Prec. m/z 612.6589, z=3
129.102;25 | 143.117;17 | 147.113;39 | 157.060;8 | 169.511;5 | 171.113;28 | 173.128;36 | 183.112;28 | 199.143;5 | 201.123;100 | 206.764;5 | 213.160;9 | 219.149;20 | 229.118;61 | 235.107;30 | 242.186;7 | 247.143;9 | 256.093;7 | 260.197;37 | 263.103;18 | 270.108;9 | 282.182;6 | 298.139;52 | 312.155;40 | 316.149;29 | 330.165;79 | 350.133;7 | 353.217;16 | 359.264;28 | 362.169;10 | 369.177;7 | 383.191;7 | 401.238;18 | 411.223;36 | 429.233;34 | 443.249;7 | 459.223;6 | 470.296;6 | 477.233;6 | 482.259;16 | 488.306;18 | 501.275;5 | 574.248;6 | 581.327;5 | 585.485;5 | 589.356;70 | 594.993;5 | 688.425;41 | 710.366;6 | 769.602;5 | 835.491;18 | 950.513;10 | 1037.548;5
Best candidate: VESIVAEASDFVTEVLK
Confidence: high, 99%
Alternative assignments: none
Modified residues: none; Theoretical neutral mass: 1834.9564 Da; Mass error: -0.8 ppm; Organism: Saccharomyces cerevisiae; Residues the ladder does not order: V1-E2, V5-A8
Fragment matches: y1 (147.113) | y2 (260.197) | y3 (359.264) | y4 (488.306) | y5 (589.356) | y6 (688.425) | y7 (835.491) | y8 (950.513) | y9 (1037.548) | b2 (229.118) | b3 (316.149) | b4 (429.233) | y1-H2O (129.102) | y2-H2O (242.186) | y4-H2O (470.296) | b3-H2O (298.139) | b4-H2O (411.223) | b6-H2O (581.327) | b7-H2O (710.366) | a2 (201.123) | a4 (401.238) | internal VA-CO (143.117) | internal VA (171.113) | internal IV (213.160) | internal FV-CO (219.149) | internal DF-CO (235.107) | internal FV (247.143) | internal DF (263.103) | internal ESI-H2O (312.155) | internal ESI (330.165) | internal SDF (350.133) | internal DFV (362.169) | internal TEVL (443.249) | internal FVTE (477.233)

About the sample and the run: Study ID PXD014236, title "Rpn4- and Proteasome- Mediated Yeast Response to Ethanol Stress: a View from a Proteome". Derived from Saccharomyces cerevisiae. Peptides were produced with trypsin as the protease. Acquisition was done on Q Exactive HF.